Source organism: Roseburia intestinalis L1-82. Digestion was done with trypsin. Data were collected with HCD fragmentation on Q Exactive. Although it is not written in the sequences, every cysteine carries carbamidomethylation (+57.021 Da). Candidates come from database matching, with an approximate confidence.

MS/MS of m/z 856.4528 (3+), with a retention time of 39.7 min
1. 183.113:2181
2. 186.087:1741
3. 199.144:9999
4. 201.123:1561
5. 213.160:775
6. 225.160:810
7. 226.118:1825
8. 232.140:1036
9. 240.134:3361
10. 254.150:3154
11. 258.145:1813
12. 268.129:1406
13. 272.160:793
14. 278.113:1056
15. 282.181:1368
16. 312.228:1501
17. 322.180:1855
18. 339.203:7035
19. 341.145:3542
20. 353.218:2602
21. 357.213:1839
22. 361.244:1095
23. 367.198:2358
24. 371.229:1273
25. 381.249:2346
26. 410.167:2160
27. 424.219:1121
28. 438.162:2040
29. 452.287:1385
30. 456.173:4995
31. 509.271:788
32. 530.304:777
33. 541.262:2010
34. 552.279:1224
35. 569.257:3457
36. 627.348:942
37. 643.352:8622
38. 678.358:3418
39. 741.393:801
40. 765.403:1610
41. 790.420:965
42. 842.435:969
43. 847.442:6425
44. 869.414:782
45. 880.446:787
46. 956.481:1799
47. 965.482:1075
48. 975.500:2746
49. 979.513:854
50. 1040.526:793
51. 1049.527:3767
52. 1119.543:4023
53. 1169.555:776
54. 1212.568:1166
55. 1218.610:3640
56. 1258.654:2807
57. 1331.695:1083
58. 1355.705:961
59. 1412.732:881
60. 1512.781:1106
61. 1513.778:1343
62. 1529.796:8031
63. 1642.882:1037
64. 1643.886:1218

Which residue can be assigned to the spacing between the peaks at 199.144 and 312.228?
Subtraction gives 113.084, which matches the residue mass of leucine or isoleucine (L/I) (113.084).

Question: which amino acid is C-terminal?
Lysine, i.e. K.

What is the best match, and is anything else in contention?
{"VVISAPAGN(+0.98)DLPTIVYNTNHETLK": "highly likely"}

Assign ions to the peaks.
{"199.14": "b2", "226.12": "PAG internal", "240.13": "APA internal", "254.15": "ISA-H2O internal", "272.16": "ISA internal", "312.23": "b3", "341.15": "PAGN(+0.98) internal", "361.24": "y3", "371.23": "VISA internal", "381.25": "b4-H2O", "452.29": "b5-H2O", "456.17": "PAGN(+0.98)D internal", "569.26": "PAGN(+0.98)DL internal", "627.35": "y5", "741.39": "y6", "765.40": "y13++", "842.44": "y7", "956.48": "y8", "965.48": "y17++", "1040.53": "y19-H2O++", "1049.53": "y19++", "1119.54": "y9", "1218.61": "y10", "1331.70": "y11", "1512.78": "y13-NH3", "1513.78": "y13-NH3 M+1", "1529.80": "y13", "1642.88": "y14", "1643.89": "y14 M+1"}

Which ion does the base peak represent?
Peak m/z 199.144 -> b2: the first 2 residues (VV), charge 1+.

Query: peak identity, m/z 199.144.
The peak at m/z 199.144 comes from b2, that is, the first 2 residues (VV), charge 1+.

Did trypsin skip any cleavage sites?
Count: 0.